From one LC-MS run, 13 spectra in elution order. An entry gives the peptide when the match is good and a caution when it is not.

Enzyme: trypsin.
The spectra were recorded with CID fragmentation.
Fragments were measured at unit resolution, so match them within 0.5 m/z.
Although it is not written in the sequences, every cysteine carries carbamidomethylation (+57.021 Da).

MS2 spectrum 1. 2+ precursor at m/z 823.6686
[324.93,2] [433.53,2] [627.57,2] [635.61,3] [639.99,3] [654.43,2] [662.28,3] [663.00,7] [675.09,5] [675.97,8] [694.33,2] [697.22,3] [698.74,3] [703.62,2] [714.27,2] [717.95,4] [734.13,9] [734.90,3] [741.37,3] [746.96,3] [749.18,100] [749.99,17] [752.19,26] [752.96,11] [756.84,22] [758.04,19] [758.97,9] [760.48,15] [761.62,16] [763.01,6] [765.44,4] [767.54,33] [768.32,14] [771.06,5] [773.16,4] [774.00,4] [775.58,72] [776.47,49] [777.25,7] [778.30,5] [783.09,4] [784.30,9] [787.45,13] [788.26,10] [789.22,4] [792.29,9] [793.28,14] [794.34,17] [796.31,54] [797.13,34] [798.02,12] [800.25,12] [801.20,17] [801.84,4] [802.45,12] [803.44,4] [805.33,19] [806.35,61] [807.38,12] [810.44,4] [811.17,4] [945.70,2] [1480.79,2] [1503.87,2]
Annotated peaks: no assignments
Candidate sequences: no confident match
Measured neutral mass: 1645.323 Da

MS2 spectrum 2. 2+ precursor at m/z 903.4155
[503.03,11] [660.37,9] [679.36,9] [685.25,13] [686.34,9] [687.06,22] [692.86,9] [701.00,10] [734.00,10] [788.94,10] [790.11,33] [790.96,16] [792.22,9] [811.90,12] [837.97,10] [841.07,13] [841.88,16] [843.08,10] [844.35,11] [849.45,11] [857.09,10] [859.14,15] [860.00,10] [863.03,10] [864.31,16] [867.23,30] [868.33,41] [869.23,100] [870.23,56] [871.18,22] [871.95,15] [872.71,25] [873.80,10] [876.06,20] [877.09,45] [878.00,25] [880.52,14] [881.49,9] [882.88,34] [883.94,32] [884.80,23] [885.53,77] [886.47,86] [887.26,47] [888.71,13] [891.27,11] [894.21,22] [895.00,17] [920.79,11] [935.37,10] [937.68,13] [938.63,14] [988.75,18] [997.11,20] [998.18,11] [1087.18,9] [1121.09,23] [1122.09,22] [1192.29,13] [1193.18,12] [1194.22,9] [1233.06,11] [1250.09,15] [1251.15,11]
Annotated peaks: no assignments
Candidate sequences: no peptide assigned
Measured neutral mass: 1804.816 Da

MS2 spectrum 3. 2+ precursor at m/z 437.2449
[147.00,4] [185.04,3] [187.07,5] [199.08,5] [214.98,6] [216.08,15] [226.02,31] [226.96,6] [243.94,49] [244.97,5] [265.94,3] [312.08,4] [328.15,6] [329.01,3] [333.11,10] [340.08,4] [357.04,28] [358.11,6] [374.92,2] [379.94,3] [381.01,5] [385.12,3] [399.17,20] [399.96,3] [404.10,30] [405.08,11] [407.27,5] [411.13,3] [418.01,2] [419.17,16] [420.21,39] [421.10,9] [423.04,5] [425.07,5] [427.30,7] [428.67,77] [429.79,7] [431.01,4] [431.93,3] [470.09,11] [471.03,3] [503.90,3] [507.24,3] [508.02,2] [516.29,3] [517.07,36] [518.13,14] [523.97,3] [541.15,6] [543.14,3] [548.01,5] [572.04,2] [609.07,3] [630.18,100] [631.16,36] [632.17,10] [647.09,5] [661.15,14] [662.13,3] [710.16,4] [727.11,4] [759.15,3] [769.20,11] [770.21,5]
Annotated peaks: y1 +K (147.00); y2 +W (333.11); y3 +A (404.10); y4 +L (517.07); y5 +L (630.18); b2 +NE (243.94); b3 +L (357.04); b4 +L (470.09); b5 +A (541.15); b2-H2O (226.02); b3-NH3 (340.08); b6-NH3 (710.16); a2 (216.08); b3 M+1 (358.11); y3 M+1 (405.08); b4 M+1 (471.03); y4 M+1 (518.13); y5 M+1 (631.16)
Candidate sequences:
1. NELLAWK: probable, 90%
Measured neutral mass: 872.475 Da

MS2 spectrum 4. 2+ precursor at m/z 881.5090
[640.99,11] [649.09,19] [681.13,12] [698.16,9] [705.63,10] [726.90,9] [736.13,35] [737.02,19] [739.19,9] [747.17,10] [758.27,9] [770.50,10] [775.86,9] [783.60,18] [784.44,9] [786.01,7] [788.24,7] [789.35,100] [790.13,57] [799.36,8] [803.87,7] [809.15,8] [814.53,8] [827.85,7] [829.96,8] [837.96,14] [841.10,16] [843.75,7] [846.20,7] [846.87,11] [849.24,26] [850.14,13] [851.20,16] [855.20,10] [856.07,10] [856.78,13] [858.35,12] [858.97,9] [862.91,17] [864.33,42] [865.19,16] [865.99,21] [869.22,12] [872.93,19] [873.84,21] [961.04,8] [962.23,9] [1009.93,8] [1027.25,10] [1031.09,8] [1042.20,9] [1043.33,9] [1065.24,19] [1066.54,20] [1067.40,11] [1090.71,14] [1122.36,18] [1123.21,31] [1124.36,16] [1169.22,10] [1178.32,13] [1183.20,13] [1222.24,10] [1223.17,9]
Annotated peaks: no assignments
Candidate sequences: no peptide assigned
Measured neutral mass: 1761.003 Da

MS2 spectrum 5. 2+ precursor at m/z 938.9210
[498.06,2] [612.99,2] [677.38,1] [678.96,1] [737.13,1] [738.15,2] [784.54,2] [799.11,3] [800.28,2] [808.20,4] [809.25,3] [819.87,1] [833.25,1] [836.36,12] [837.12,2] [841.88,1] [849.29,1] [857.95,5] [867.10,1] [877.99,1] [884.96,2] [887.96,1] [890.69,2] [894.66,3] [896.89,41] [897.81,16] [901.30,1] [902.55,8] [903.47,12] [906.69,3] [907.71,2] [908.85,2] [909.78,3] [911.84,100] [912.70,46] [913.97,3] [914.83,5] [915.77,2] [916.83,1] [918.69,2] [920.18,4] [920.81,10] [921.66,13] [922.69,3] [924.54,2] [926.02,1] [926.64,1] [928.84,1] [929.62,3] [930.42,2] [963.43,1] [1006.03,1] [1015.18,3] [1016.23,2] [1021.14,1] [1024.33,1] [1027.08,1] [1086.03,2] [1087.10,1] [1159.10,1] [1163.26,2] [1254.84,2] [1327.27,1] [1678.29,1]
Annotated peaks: no assignments
Candidate sequences: unknown
Measured neutral mass: 1875.827 Da

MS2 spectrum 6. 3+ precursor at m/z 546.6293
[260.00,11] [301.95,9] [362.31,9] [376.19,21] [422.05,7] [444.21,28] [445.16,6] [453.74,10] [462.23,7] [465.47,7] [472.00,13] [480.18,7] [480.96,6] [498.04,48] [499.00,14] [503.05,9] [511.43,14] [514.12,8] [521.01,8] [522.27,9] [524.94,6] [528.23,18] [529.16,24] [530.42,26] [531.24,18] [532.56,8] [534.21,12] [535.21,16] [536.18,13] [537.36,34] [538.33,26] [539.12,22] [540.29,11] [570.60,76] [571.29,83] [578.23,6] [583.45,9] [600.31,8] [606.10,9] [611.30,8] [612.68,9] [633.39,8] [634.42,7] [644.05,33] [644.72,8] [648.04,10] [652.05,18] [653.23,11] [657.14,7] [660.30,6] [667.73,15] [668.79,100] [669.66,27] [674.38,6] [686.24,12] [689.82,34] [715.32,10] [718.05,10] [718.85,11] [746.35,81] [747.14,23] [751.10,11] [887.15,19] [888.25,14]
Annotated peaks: no assignments
Candidate sequences: unassigned
Measured neutral mass: 1636.866 Da

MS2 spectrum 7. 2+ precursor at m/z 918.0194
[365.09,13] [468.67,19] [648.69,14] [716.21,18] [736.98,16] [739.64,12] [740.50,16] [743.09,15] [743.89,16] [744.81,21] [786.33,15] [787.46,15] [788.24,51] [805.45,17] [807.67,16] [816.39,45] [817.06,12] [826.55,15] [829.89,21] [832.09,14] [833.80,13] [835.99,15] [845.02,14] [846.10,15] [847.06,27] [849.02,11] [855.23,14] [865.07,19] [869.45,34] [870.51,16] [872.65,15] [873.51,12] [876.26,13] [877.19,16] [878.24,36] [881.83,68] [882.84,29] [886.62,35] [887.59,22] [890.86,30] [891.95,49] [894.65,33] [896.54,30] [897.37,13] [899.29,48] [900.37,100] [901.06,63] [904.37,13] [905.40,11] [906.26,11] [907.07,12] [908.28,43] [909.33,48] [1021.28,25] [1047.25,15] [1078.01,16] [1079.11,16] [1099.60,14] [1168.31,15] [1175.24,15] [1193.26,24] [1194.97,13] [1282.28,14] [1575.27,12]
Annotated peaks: no assignments
Candidate sequences: no reliable match
Measured neutral mass: 1834.024 Da

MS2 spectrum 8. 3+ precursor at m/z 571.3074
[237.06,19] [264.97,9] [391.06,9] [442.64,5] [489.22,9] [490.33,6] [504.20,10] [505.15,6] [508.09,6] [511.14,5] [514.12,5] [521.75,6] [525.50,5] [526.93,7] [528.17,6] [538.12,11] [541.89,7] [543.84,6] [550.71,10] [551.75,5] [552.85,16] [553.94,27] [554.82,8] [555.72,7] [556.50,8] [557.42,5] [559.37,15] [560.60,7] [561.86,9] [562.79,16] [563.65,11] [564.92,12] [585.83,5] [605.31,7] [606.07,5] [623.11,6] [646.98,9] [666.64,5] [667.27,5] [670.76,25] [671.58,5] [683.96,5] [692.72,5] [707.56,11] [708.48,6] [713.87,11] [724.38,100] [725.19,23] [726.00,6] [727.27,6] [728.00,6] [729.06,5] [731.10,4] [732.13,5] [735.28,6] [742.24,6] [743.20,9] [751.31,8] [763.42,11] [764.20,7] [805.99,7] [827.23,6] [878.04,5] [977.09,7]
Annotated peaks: no assignments
Candidate sequences: unassigned
Measured neutral mass: 1710.900 Da

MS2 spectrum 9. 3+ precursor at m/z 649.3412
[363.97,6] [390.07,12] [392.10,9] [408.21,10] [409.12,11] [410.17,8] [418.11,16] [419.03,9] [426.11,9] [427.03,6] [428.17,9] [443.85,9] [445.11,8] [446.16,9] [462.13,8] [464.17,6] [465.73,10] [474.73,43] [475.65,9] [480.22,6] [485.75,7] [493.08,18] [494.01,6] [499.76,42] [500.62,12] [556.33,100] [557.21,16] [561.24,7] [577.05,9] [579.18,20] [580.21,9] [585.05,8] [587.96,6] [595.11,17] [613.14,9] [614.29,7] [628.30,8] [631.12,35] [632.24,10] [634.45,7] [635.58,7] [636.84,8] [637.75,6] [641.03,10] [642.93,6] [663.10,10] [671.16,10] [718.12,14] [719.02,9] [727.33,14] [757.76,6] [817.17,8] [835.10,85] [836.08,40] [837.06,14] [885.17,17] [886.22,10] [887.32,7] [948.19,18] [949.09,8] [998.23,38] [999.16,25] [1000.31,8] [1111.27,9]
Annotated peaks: no assignments
Candidate sequences: no peptide assigned
Measured neutral mass: 1945.002 Da

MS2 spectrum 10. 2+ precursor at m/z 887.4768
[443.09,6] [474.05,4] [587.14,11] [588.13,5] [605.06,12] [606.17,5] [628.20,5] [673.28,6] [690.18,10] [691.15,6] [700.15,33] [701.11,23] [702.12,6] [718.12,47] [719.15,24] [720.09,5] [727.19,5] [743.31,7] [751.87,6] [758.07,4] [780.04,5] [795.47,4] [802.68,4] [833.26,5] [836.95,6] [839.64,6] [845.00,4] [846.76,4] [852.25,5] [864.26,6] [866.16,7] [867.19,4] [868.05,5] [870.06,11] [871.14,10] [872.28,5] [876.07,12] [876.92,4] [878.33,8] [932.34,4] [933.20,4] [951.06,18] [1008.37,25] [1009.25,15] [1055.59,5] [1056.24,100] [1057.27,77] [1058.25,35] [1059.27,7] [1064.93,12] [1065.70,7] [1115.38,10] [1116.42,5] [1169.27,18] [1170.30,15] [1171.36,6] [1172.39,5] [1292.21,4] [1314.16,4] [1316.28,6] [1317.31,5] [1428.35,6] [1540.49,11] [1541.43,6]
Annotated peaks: y6 (628.20); y7 +D (743.31); y10 +PSE (1056.24); y11 +I (1169.27); y13^2 +WF (751.87); b5 (605.06); b6 +I (718.12); b14 (1540.49); y4-NH3 (443.09); b5-H2O (587.14); b6-H2O (700.15); a6 (690.18); precursor-H2O^2 (878.33); b5-H2O M+1 (588.13); b5 M+1 (606.17); b6 M+1 (719.15); y10 M+1 (1057.27); y11 M+1 (1170.30); b14 M+1 (1541.43)
Candidate sequences:
1. GLTWFIPSEDPALISK: probable, 85%
2. GLTWFIPADDPTLISK: unlikely, 5%
Another sequence also explains some of the peaks.
Measured neutral mass: 1772.939 Da

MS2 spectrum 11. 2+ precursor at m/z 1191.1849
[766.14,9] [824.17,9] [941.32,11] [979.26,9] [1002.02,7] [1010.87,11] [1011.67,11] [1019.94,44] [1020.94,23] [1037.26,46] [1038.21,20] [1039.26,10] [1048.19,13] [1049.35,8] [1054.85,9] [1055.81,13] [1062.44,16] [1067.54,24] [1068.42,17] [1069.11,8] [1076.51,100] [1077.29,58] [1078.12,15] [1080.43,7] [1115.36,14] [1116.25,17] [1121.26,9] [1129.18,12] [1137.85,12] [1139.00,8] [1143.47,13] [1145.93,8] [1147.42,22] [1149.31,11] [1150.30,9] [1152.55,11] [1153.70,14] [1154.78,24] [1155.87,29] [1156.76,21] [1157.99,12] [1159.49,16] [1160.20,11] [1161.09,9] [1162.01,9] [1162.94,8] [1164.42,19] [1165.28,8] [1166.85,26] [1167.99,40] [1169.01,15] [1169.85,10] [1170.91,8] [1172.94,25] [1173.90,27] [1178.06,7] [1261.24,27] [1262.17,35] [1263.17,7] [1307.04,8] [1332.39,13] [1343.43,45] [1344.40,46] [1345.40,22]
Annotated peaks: no assignments
Candidate sequences: no reliable match
Measured neutral mass: 2380.355 Da

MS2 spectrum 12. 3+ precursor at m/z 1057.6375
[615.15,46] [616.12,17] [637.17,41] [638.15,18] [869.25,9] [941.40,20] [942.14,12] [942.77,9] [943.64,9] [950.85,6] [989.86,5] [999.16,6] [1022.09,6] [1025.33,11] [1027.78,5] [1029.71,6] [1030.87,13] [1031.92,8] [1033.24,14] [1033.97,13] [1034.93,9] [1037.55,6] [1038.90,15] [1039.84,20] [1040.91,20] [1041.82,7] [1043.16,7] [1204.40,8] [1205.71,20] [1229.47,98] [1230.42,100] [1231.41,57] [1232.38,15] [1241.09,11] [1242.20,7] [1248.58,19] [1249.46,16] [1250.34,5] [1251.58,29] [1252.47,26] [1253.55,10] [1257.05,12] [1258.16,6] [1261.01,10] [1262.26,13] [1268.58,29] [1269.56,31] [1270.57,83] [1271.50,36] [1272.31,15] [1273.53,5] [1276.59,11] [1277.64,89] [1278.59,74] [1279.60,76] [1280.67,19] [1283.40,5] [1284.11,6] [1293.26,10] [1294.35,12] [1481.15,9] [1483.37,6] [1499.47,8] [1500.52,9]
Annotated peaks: no assignments
Candidate sequences: unknown
Measured neutral mass: 3169.891 Da

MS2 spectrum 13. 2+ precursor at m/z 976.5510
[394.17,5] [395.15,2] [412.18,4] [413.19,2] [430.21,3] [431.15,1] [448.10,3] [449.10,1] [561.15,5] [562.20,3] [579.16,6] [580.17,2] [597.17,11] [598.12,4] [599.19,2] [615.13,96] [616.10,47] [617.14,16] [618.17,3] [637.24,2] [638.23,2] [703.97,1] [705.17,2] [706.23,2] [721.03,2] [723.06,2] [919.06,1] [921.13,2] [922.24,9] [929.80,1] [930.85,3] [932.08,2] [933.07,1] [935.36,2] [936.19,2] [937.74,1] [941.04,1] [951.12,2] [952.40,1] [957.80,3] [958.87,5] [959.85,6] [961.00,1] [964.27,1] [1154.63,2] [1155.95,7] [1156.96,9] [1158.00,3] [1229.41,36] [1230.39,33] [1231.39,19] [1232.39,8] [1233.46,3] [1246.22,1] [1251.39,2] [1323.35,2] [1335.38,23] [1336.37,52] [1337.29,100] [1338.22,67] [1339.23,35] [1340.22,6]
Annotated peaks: no assignments
Candidate sequences: none found
Measured neutral mass: 1951.087 Da